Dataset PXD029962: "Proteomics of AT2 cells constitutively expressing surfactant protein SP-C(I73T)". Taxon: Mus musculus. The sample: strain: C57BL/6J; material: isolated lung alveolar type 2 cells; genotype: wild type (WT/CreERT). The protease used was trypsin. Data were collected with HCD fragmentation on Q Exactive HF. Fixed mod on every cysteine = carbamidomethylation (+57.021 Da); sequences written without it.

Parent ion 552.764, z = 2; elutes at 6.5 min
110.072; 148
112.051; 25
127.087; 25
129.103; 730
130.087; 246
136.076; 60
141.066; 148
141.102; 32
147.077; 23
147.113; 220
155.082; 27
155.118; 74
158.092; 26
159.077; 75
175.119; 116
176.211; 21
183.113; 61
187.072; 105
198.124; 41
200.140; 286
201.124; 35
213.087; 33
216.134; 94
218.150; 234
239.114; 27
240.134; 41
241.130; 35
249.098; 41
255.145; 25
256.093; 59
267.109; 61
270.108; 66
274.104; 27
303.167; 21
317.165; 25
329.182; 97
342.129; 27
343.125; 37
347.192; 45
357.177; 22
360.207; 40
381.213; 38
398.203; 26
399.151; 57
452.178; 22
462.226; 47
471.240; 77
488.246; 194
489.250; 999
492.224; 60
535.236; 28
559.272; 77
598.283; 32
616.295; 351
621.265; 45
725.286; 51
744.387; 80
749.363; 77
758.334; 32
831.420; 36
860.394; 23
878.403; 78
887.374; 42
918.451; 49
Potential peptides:
* ADSSKGPDEAK: 99%
PTMs: none; Share of listed intensity explained: 51%; Cleavages seen: 8 of 10; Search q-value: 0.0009; Protein: Heterogeneous nuclear ribonucleoprotein Q (Syncrip, Q7TMK9); Termini: one end was not made by the enzyme
Marked peaks:
147.113	y_1
218.150	y_2
347.192	y_3
559.272	y_5
616.295	y_6
744.387	y_7
831.420	y_8
918.451	y_9
187.072	b_2
274.104	b_3
758.334	b_8
887.374	b_9
129.103	y_1-H2O
130.087	y_1-NH3
200.140	y_2-H2O
201.124	y_2-NH3
329.182	y_3-H2O
598.283	y_6-H2O
256.093	b_3-H2O
343.125	b_4-H2O
159.077	a_2
270.108	int. GPD
303.167	int. SSK
342.129	int. PDE
398.203	int. KGPD
399.151	int. GPDE